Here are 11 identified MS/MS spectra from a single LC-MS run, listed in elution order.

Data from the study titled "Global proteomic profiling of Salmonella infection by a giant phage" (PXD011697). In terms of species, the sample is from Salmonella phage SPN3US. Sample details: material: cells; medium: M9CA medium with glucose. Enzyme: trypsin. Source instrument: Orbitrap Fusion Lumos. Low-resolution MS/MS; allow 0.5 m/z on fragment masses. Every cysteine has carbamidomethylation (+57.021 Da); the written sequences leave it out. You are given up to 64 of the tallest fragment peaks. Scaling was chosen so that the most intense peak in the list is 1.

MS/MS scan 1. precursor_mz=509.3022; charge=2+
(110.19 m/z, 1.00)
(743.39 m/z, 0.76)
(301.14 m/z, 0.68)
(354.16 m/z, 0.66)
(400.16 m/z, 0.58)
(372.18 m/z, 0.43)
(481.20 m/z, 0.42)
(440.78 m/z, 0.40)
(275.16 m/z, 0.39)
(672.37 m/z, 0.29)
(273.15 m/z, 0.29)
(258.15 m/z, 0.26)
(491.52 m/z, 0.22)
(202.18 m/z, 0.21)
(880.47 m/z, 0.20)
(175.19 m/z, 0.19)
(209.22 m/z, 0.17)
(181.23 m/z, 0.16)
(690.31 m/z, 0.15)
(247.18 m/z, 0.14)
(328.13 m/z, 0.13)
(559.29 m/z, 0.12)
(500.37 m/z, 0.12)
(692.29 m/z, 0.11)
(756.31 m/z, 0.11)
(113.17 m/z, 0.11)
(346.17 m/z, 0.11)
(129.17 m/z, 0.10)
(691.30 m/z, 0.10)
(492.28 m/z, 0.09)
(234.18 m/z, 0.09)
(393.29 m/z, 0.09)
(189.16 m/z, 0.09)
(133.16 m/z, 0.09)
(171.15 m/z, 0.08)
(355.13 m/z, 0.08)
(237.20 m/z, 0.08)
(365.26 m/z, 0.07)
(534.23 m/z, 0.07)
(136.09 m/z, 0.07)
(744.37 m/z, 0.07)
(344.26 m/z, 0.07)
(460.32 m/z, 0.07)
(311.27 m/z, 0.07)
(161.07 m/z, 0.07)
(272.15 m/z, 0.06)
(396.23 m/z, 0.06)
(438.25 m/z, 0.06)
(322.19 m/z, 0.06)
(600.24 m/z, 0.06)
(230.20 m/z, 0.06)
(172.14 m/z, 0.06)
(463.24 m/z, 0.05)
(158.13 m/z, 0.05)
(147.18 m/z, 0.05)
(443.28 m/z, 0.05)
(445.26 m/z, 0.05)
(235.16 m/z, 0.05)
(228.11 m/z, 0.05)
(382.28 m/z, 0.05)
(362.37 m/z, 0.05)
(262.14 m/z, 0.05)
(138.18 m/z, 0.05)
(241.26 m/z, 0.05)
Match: HHALVATIR (0.99)
Monoisotopic mass: 1016.5879 Da
Precursor mass error: +1.9 ppm
Matched intensity: 32%
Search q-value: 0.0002
Residues the ladder does not order: A6-I8
Assigned peaks:
y1 175.19
y4 460.32
y5 559.29
y6 672.37
y7 743.39
y8 880.47
y8++ 440.78
b2 275.16
b3 346.17
y1-NH3 158.13
y4-NH3 443.28
b3-H2O 328.13
a2 247.18
y7++ or y3-NH3 372.18
parent-H2O++ 500.37
y7 M+1 744.37

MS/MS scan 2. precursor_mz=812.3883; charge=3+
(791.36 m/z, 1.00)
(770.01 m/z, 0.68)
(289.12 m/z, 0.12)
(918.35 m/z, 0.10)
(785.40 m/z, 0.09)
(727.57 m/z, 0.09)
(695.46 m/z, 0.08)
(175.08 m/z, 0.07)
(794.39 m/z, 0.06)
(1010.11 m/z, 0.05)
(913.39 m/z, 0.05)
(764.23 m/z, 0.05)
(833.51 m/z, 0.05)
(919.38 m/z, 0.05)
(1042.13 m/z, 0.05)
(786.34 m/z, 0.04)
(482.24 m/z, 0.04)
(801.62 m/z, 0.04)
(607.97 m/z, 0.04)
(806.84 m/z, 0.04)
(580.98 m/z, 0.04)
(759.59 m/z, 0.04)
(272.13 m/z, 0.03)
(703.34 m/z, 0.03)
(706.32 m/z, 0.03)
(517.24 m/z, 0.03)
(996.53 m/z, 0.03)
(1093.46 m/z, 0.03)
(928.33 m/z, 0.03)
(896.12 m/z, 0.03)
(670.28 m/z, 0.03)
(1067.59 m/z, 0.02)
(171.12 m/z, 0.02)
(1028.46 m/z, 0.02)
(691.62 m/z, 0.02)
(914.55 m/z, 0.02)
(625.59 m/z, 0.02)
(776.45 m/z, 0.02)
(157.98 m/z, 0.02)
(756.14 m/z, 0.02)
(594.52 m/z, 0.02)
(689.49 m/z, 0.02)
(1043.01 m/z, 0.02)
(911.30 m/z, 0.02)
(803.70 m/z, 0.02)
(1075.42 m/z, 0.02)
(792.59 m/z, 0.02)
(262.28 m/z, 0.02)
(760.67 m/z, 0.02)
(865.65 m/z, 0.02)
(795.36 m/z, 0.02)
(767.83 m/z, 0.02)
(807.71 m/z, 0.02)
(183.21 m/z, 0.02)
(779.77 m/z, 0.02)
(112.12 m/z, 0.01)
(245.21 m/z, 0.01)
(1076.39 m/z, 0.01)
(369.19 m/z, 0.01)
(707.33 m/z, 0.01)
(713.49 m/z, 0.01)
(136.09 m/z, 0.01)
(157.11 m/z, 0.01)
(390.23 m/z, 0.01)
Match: LGESYRPDGM[Oxidation]RPM[Oxidation]PIGEVENR (0.90)
Monoisotopic mass: 2434.1369 Da
Precursor mass error: +2.5 ppm
Matched intensity: 19%
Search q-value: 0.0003
Residues the ladder does not order: L1-G2, E3-R6, P7-D8, G9-M13, P14-I15, G16-E17, V18-E19
Assigned peaks:
y1 175.08
y2 289.12
y4 517.24
y6 703.34
y8 913.39
y13++ 759.59
b2 171.12
b6 706.32
b8 918.35
y1-NH3 157.98
b7-H2O 785.40
b6 M+1 707.33
y8 M+1 914.55
b8 M+1 919.38

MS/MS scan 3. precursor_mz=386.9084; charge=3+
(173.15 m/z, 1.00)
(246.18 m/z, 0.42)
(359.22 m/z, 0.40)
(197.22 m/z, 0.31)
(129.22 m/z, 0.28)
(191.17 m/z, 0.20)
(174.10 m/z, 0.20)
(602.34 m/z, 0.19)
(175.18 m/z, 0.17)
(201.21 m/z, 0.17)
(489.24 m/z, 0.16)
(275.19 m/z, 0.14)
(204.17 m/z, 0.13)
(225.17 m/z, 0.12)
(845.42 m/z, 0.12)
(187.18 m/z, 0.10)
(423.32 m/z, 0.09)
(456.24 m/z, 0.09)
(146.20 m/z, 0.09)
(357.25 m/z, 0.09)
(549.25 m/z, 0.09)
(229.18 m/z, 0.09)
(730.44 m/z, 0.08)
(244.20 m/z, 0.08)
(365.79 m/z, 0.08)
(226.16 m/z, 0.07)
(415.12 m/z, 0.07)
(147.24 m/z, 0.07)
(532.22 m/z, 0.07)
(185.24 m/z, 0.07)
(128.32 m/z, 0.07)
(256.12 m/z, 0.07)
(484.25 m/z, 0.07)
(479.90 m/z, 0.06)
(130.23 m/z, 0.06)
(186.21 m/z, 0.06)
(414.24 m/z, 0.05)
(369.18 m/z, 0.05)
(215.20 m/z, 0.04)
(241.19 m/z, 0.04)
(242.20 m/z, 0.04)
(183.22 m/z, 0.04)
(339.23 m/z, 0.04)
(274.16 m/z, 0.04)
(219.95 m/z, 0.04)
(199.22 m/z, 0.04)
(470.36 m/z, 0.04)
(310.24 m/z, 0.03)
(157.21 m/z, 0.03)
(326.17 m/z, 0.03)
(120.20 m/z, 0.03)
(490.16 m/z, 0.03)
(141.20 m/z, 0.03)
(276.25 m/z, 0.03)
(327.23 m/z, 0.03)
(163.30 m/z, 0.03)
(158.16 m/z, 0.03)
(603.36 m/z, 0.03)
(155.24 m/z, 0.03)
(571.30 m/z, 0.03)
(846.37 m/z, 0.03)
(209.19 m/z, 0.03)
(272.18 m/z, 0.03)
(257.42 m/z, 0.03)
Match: SIIDKLTLAGK (0.99)
Monoisotopic mass: 1157.7020 Da
Precursor mass error: +1.2 ppm
Matched intensity: 37%
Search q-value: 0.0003
Residues the ladder does not order: S1-I2, T7-L8, G10-K11
Assigned peaks:
y2 204.17
y3 275.19
y5 489.24
y6 602.34
y7 730.44
y7++ 365.79
y8 845.42
y8++ 423.32
y9++ 479.90
b2 201.21
y2-NH3 187.18
a2 173.15
y5 M+1 490.16
y6 M+1 603.36
y8 M+1 846.37

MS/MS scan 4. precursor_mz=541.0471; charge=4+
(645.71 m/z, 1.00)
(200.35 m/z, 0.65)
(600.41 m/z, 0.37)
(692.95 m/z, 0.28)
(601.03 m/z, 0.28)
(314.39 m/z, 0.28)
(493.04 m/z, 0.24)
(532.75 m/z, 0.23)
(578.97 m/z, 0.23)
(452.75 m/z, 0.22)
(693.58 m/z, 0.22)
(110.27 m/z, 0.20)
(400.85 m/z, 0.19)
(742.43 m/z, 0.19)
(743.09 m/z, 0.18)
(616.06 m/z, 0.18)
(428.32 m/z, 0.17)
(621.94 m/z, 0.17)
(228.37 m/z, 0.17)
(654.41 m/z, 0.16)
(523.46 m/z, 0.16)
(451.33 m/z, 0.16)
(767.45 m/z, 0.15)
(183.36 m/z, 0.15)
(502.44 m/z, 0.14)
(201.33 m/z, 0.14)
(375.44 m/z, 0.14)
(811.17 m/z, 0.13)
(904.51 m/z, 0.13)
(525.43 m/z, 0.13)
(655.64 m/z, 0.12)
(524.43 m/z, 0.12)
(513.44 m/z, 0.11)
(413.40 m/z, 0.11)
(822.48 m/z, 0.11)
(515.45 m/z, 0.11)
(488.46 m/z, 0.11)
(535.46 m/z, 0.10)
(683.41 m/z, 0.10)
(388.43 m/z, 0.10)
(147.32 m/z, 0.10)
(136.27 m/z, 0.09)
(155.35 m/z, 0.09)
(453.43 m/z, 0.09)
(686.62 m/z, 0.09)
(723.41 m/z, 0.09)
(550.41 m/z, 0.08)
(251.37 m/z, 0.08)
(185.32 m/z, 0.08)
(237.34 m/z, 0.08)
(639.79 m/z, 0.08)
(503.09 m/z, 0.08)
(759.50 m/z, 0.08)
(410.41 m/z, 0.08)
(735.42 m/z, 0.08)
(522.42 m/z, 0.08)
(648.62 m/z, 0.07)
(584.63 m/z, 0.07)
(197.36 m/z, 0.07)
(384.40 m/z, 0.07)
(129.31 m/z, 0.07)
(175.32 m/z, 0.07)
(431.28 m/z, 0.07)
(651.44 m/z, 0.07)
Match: NLAELHVGQPVVHLEHGVGR (0.99)
Monoisotopic mass: 2160.1552 Da
Precursor mass error: +1.9 ppm
Matched intensity: 49%
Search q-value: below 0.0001
Residues the ladder does not order: G8-Q9, P10-V11, G17-G19
Assigned peaks:
y1 175.32
y4 388.43
y5 525.43
y6 654.41
y7 767.45
y7++ 384.40
y8 904.51
y9++ 502.44
y11++ 600.41
y11+++ 400.85
y13++ 692.95
y14++ 742.43
y15++ 811.17
y16+++ 578.97
y17+++ 621.94
y18+++ 645.71
y19+++ 683.41
b2 228.37
b4 428.32
b4-H2O 410.41
b7-H2O 759.50
a2 200.35
immonium H 110.27

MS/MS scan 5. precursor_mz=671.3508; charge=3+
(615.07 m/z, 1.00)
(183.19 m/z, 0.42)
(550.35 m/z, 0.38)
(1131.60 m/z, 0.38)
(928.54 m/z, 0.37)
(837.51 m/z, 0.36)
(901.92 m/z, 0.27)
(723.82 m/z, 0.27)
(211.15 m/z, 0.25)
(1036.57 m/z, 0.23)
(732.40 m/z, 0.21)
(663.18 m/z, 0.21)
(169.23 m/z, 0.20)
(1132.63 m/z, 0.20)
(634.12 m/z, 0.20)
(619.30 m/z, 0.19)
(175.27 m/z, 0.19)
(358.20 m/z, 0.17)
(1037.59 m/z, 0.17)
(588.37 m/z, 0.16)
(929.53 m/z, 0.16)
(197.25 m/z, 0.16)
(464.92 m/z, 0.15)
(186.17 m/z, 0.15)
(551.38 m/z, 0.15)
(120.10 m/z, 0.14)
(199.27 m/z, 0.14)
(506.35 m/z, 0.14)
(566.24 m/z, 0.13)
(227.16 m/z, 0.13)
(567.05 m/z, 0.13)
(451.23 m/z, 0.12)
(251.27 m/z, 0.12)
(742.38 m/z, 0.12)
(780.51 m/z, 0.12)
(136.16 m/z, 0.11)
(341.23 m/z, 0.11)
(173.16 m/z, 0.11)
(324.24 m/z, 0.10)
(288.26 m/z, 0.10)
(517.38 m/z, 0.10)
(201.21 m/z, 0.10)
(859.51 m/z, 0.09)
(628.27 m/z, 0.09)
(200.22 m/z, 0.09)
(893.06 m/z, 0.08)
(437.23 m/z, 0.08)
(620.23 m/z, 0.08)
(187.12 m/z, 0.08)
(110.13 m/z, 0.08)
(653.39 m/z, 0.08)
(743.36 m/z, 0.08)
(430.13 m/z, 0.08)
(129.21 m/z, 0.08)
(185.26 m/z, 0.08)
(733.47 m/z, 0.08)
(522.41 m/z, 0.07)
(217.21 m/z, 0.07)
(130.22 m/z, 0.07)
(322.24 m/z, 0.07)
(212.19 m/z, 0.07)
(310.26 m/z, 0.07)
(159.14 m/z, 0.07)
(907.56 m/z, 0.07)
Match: ANIDEQALASAPVIISEDR (0.90)
Monoisotopic mass: 2011.0222 Da
Precursor mass error: +4.2 ppm
Matched intensity: 23%
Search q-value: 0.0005
Residues the ladder does not order: A1-N2, I3-A7, L8-A11, P12-V13, S16-D18
Assigned peaks:
y1 175.27
y4 506.35
y5 619.30
y5++ 310.26
y6 732.40
y8 928.54
y8++ 464.92
b2 186.17
b7 742.38
b6-H2O 653.39
b8-H2O 837.51
y5 M+1 620.23
y6 M+1 733.47
y8 M+1 929.53

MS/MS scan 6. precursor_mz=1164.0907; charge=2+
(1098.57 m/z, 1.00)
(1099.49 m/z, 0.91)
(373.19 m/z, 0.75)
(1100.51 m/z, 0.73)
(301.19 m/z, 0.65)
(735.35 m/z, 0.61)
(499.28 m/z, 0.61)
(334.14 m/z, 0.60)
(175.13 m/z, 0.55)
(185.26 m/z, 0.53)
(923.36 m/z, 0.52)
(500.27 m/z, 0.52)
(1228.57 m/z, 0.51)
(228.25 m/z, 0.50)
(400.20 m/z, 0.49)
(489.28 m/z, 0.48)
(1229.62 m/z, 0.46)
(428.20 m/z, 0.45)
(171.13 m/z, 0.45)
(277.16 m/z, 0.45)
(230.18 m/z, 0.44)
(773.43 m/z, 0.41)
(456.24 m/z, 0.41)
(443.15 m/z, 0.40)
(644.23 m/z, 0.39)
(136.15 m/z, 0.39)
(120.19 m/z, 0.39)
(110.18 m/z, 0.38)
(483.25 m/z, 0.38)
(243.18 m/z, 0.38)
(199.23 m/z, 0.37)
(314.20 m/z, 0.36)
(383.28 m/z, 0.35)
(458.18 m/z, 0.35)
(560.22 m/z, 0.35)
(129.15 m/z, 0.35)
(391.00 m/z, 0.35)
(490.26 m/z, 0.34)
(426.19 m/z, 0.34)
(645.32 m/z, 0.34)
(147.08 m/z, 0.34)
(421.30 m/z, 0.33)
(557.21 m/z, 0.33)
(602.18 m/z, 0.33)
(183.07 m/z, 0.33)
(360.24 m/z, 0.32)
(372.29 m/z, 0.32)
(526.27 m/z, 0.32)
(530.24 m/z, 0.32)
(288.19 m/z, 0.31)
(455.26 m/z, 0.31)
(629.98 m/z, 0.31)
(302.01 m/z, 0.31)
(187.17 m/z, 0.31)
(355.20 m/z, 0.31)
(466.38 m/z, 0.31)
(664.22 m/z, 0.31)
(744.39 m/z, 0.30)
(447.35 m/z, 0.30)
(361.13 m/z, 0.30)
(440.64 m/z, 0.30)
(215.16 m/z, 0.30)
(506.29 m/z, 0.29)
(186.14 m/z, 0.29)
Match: VVDNAPDFEIEPGSNVGLWIR (0.99)
Monoisotopic mass: 2326.1594 Da
Precursor mass error: +3.2 ppm
Matched intensity: 22%
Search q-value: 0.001
Residues the ladder does not order: P6-F8, E9-E11, P12-V16, G17-W19
Assigned peaks:
y1 175.13
y2 288.19
y5 644.23
y10 1098.57
y13++ 735.35
b2 199.23
b3 314.20
b4 428.20
b5 499.28
y3-H2O 456.24
a2 171.13
immonium F 120.19

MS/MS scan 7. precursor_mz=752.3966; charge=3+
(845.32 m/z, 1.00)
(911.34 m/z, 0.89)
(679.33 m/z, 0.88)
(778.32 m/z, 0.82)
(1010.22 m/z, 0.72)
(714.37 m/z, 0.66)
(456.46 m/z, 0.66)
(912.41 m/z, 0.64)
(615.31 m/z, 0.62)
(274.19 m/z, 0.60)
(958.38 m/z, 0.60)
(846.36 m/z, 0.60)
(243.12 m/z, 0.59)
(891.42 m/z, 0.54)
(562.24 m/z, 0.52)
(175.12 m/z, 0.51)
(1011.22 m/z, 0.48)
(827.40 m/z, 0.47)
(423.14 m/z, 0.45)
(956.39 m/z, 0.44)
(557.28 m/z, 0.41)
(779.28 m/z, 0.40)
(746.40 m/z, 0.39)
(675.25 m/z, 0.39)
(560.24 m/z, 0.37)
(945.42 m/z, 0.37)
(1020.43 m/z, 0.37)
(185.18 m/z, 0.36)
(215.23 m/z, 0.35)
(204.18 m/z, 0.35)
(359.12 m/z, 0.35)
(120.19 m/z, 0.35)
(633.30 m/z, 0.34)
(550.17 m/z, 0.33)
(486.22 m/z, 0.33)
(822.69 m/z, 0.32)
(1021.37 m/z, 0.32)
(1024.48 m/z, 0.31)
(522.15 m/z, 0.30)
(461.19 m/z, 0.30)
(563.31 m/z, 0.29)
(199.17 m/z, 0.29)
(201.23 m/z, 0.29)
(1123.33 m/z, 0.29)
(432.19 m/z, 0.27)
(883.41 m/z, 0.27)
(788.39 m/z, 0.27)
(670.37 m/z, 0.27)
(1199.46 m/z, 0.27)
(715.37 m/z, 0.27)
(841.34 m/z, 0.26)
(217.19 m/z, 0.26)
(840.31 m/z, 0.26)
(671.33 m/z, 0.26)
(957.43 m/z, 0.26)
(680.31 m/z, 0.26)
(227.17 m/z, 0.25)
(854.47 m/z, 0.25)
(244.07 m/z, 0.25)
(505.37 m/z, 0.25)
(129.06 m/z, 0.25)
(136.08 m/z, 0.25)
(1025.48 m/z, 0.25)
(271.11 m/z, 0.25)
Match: MRPGDILGALTGDIGLDGADIGK (0.99)
Monoisotopic mass: 2254.1627 Da
Precursor mass error: +2.3 ppm
Matched intensity: 32%
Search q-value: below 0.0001
Residues the ladder does not order: M1-I6, L7-G8, T11-D13, G18-A19, D20-I21, G22-K23
Assigned peaks:
y2 204.18
y4 432.19
y6 560.24
y7 675.25
y8 788.39
y9 845.32
y9++ 423.14
y10 958.38
b6 670.37
b8 840.31
b9 911.34
b9++ 456.46
b10 1024.48
y1-H2O 129.06
b2-NH3 271.11
a9 883.41
y18-NH3++ or y18-H2O++ 841.34
parent-H2O+++ 746.40
y9 M+1 846.36
b10 M+1 1025.48

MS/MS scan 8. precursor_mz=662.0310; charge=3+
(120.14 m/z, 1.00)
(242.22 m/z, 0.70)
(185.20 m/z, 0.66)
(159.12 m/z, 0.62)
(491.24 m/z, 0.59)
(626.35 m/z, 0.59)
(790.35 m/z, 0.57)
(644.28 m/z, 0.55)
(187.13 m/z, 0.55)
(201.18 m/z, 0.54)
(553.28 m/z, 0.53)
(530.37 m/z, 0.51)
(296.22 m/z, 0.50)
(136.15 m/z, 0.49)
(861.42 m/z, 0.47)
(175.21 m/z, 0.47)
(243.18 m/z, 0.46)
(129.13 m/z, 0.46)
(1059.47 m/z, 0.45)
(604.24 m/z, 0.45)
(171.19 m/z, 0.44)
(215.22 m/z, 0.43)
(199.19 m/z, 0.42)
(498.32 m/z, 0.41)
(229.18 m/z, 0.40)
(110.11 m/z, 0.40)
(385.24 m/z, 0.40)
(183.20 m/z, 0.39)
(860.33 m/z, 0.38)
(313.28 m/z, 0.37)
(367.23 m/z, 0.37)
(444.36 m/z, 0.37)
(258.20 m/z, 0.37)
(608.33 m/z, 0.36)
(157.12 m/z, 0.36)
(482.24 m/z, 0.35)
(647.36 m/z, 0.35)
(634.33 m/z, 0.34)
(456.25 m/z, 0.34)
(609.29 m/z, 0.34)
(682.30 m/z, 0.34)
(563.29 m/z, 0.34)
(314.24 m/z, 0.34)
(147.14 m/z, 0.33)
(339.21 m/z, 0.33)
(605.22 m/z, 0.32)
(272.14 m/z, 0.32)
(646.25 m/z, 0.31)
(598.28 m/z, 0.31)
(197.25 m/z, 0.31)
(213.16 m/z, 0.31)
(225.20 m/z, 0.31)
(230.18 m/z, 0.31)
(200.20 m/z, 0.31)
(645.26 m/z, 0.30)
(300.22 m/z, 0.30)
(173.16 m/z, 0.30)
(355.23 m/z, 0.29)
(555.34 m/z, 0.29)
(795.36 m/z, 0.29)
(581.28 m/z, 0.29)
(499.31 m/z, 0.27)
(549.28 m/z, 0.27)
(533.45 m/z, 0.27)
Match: LQLTVAIADPTAWIAEGSK (0.99)
Monoisotopic mass: 1983.0677 Da
Precursor mass error: +1.8 ppm
Matched intensity: 24%
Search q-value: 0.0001
Residues the ladder does not order: L1-L3, I7-D9, A15-S18
Assigned peaks:
y1 147.14
y5 491.24
y6 604.24
y7 790.35
y8 861.42
y9++ 482.24
y10 1059.47
y10++ 530.37
b3 355.23
b4 456.25
b5 555.34
b6 626.35
b12++ 598.28
immonium W 159.12

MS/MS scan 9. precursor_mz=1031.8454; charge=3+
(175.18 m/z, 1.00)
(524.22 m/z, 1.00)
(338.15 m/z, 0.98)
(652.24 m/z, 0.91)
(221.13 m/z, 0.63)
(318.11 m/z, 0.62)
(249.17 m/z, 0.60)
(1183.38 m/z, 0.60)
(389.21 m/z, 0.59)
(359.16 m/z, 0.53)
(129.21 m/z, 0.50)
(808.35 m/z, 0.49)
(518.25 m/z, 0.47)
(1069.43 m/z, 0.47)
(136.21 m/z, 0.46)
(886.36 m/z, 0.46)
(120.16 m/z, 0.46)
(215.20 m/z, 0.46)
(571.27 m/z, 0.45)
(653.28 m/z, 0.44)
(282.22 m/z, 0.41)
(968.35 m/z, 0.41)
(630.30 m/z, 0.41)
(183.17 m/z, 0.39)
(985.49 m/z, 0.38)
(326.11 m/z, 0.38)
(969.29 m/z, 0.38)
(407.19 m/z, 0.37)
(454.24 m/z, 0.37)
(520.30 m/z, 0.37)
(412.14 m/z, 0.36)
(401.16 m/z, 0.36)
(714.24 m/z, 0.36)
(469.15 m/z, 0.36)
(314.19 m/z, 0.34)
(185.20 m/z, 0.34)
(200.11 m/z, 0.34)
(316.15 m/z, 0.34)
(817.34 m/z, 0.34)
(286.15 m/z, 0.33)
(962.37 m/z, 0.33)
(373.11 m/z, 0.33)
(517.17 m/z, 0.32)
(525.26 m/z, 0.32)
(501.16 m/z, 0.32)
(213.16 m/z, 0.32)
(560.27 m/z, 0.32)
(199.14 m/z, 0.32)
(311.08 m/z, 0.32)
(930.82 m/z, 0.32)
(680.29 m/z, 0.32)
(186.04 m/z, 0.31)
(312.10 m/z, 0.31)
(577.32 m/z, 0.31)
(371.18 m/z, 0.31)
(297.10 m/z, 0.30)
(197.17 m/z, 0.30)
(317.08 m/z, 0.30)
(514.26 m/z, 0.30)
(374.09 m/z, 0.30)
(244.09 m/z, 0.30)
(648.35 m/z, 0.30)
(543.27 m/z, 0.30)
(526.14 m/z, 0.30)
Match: TFSALGAYGCSVITALVAQNTCGVQSVYR (0.90)
Monoisotopic mass: 3092.5059 Da
Precursor mass error: +2.7 ppm
Matched intensity: 35%
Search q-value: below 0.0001
Residues the ladder does not order: T1-A4, Y8-Q19, G23-V24, S26-V27
Assigned peaks:
y1 175.18
y2 338.15
y4 524.22
y5 652.24
y7 808.35
y8 968.35
y9 1069.43
y10 1183.38
b4 407.19
b5 520.30
b6 577.32
b7 648.35
b7-H2O 630.30
a2 221.13
immonium F 120.16
y4 M+1 525.26
y5 M+1 653.28

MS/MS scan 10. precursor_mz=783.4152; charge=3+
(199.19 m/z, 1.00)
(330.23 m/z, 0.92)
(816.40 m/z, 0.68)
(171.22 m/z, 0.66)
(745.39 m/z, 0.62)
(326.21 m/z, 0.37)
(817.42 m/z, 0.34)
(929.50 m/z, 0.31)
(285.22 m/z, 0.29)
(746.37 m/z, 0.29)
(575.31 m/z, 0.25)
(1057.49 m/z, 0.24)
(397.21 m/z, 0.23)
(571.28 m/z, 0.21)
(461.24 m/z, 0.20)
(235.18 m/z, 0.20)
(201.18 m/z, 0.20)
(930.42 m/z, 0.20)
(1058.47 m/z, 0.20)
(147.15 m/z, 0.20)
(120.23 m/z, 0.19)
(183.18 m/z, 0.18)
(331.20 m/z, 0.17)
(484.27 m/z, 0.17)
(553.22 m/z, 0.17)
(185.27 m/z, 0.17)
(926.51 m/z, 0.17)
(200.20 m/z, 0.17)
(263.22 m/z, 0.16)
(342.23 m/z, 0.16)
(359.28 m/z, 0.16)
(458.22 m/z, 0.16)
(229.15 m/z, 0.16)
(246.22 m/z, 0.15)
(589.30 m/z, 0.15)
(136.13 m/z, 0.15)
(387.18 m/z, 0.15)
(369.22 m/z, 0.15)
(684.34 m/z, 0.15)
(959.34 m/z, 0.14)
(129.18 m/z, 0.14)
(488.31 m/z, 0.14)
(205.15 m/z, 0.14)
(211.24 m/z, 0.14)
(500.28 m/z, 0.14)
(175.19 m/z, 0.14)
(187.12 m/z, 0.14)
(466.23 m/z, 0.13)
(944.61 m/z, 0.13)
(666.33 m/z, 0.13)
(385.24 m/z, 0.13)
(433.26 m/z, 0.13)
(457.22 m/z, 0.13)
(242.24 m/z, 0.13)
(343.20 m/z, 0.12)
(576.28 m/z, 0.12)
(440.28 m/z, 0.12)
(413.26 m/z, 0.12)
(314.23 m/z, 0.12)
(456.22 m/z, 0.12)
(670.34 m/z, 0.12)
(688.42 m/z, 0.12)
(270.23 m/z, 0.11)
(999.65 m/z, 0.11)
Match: VVMMPLDASSLM[Oxidation]GAIAGISELVK (0.98)
Monoisotopic mass: 2347.2201 Da
Precursor mass error: +1.6 ppm
Matched intensity: 48%
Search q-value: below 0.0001
Residues the ladder does not order: P5-A14
Assigned peaks:
y1 147.15
y2 246.22
y3 359.28
y4 488.31
y5 575.31
y6 688.42
y7 745.39
y8 816.40
y9 929.50
y19++ 944.61
b2 199.19
b3 330.23
b4 461.24
y2-NH3 229.15
y3-NH3 342.23
y6-H2O 670.34
a2 171.22
y5 M+1 576.28
y8 M+1 817.42
y9 M+1 930.42

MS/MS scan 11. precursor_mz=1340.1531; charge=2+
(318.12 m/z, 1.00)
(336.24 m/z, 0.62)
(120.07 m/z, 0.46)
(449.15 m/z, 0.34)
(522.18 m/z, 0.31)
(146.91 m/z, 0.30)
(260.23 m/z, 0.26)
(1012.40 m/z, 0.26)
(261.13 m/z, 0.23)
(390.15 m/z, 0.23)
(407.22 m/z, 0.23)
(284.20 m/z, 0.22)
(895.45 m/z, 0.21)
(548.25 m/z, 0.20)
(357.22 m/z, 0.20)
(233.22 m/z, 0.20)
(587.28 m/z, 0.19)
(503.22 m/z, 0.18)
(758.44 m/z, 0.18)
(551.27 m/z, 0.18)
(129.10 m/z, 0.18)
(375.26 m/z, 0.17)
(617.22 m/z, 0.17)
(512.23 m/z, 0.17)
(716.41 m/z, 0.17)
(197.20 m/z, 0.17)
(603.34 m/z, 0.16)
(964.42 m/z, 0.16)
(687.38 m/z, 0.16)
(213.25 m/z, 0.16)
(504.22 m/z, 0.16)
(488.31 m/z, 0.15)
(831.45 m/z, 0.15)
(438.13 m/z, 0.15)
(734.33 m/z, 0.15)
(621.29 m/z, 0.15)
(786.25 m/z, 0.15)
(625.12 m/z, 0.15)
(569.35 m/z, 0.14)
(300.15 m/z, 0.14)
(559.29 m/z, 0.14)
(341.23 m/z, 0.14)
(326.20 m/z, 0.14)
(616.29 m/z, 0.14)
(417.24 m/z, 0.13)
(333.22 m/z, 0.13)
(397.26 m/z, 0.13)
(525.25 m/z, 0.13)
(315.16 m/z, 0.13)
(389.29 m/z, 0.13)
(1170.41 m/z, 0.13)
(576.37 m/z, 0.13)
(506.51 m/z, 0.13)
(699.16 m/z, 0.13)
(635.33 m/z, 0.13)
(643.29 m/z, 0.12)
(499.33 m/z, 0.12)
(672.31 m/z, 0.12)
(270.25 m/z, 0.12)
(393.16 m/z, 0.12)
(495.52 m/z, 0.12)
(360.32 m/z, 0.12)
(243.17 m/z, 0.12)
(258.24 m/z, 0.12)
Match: STFIVGFPGETEEDFQM[Oxidation]LLDFLK (0.99)
Monoisotopic mass: 2678.2826 Da
Precursor mass error: +3.4 ppm
Matched intensity: 45%
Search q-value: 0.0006
Residues the ladder does not order: S1-F3, G6-F7, P8-D14, F15-Q16, M17-L18
Assigned peaks:
y1 146.91
y2 260.23
y3 407.22
y4 522.18
y5 635.33
y7 895.45
y9 1170.41
y16++ 964.42
b3 336.24
b4 449.15
b5 548.25
y1-H2O 129.10
y2-NH3 243.17
y3-H2O 389.29
y3-NH3 390.15
b3-H2O 318.12
b6-H2O 587.28
b7-H2O 734.33
b8-H2O 831.45
immonium F 120.07